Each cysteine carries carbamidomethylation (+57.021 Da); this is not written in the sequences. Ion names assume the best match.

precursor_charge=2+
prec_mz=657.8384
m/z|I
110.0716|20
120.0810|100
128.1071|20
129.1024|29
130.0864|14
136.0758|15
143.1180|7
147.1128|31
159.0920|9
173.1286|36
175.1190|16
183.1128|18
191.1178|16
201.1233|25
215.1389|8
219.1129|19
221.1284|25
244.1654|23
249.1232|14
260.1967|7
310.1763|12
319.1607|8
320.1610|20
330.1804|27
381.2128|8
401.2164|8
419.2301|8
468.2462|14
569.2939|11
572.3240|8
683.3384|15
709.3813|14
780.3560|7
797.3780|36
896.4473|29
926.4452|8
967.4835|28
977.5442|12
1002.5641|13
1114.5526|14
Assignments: 147.1128 (y1), 310.1763 (y2), 381.2128 (y3), 468.2462 (y4), 569.2939 (y5), 683.3384 (y6), 797.3780 (y7), 896.4473 (y8), 967.4835 (y9), 1114.5526 (y10), 201.1233 (b2), 419.2301 (b4), 129.1024 (y1-H2O), 130.0864 (y1-NH3), 780.3560 (y7-NH3), 183.1128 (b2-H2O), 330.1804 (b3-H2O), 401.2164 (b4-H2O), 173.1286 (a2), 191.1178 (internal FA-CO), 219.1129 (internal FA), 221.1284 (internal TF-CO), 249.1232 (internal TF), 320.1610 (internal TFA), 120.0810 (imm. F), 136.0758 (imm. Y)
Likeliest peptide: VTFAVNNTSAYK, near certain
Modifications: none
Chemical formula: C59H91N15O19
Precursor error: +0.5 ppm
Intensity explained: 77%
Cleavages seen: 10 of 11
Order taken from the database: V1-T2

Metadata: Organisms in this study: Spodoptera frugiperda and Trichoplusia ni. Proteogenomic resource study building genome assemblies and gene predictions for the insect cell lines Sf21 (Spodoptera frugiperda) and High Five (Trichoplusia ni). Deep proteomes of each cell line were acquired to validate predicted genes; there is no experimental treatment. Recorded for this sample: strain: Sf21; material: cells; extract: tryptic peptides, high pH reversed-phase prefractionated; method: MaxQuant Andromeda peak list, HCD FTMS. For digestion, trypsin was used. Fragment m/z values are singly charged equivalents where a charge could be assigned, and as recorded otherwise.